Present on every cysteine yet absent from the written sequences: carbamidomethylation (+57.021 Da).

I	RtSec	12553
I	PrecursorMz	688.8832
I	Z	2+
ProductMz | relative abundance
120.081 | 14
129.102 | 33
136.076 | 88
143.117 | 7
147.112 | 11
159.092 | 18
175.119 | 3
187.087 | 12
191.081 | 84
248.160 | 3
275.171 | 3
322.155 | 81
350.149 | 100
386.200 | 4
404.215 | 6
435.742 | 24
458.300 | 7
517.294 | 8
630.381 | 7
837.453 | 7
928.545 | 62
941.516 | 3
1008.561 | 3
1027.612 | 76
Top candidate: YWVGLQLLEQK
Confidence: 99%
Bond coverage: 7 of 10 | Source protein: ATP/GTP-binding protein of the AAA+ family (PP_1876, Q88LQ3) | Protein positions: 285-295 | Order taken from the database: Y1-W2, G4-Q6
Matched peaks:
350.149	b2
136.076	Imm-Y
322.155	a2
1027.612	y9
928.545	y8
129.102	y1-H2O
159.092	Imm-W
147.112	y1
517.294	y4
630.381	y5
404.215	y3
386.200	y3-H2O
275.171	y2

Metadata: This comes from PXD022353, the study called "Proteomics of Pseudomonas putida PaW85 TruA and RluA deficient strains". The material is from Pseudomonas putida KT2440. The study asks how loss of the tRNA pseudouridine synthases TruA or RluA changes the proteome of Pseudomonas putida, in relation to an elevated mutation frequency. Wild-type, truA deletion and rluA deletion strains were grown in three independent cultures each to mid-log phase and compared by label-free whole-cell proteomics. Sample details: strain: PaW85 (KT2440 isogenic); material: whole cells; genotype: rluA deletion; medium: M9 glucose + casamino acids; time: mid-log phase. Digestion was done with trypsin. MS used: LTQ Orbitrap XL.